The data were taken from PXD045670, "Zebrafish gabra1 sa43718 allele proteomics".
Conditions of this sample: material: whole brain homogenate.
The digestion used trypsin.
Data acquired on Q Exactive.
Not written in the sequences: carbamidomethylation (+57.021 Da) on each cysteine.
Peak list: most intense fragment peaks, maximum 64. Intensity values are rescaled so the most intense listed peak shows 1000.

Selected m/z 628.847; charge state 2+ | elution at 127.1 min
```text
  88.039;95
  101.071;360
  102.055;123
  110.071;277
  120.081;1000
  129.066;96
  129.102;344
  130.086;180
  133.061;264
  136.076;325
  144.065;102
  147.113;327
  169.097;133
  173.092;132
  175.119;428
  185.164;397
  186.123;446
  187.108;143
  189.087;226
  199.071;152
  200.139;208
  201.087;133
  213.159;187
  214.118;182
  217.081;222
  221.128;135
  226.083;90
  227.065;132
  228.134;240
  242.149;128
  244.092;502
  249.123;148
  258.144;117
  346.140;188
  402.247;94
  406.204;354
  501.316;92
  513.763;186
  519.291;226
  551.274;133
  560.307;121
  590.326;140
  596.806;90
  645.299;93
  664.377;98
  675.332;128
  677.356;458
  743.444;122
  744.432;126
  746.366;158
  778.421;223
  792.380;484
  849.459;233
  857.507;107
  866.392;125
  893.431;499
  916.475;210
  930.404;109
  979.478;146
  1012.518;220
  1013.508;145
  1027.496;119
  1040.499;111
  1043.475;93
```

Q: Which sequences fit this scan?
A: LVQGLADEGNLK 0.99

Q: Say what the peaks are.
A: D immonium at 88.039, Q immonium at 101.071, E immonium at 102.055, y1-H2O at 129.102, y1-NH3 at 130.086, y1 at 147.113, a2 at 185.164, b2 at 213.159, y10-H2O++ at 513.763, y5 at 560.307, y6 at 675.332, y7 at 746.366, y9 at 916.475, b10-H2O at 979.478, y10-NH3 at 1027.496
Probably mixed in: DTFTDSAIGSSR/2 at m/z 628.79, with y1 at 175.119, b2 at 217.081, y4 at 406.204, y5 at 519.291, y6 at 590.326, y7 at 677.356, y8 at 792.380, y9 at 893.431, y10 at 1040.499